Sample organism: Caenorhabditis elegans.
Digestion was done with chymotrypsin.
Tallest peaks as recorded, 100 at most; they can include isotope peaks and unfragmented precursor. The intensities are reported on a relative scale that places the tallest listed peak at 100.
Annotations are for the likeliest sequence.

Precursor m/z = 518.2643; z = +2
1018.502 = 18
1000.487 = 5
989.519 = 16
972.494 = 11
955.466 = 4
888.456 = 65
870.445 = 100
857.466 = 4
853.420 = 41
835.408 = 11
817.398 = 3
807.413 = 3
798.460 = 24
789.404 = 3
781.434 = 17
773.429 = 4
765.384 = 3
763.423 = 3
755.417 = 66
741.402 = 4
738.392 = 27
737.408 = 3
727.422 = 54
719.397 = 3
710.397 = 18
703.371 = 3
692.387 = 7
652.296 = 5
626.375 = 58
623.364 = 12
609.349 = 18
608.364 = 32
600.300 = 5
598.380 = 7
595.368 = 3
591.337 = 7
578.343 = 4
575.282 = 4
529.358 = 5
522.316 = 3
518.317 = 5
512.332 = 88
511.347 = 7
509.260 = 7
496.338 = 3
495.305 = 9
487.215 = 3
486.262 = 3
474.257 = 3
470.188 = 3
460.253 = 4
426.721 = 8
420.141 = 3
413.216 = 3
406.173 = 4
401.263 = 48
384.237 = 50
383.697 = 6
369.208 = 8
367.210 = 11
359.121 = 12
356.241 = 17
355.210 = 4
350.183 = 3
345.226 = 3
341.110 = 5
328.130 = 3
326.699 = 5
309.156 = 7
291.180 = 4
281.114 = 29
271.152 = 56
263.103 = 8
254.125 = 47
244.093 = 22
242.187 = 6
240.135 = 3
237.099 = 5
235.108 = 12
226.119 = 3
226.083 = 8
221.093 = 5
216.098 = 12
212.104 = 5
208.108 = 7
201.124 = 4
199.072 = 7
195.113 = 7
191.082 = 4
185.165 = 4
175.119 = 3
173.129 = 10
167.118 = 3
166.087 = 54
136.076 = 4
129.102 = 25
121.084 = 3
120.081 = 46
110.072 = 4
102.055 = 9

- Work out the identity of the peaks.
  166.09 y1
281.11 y2
652.30 y5
765.38 y6
271.15 b2
384.24 b3
512.33 b4
626.38 b5
755.42 b6
870.45 b7
263.10 y2-H2O
254.13 b2-NH3
367.21 b3-NH3
495.31 b4-NH3
608.36 b5-H2O
609.35 b5-NH3
737.41 b6-H2O
738.39 b6-NH3
369.21 b6-H2O^2
853.42 b7-NH3
426.72 b7-H2O^2
356.24 a3
598.38 a5
727.42 a6
509.26 precursor-H2O^2
216.10 internal NE-CO
226.08 internal NE-H2O
242.19 internal LK
244.09 internal NE
341.11 internal NED-H2O
359.12 internal NED
487.22 internal KNED
102.06 imm(E)
120.08 imm(F)
121.08 imm(F)+i

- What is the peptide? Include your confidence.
  NRLKNEDF
Confidence in the match: very high

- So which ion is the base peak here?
  The peak at m/z 870.445 comes from b7, that is, the first 7 residues (NRLKNED), charge 1+.

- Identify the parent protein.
  Probable U3 small nucleolar RNA-associated protein 11 (C16C10.2, Q09462), residues 172 to 179.

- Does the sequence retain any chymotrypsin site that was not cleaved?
  1, namely after L3.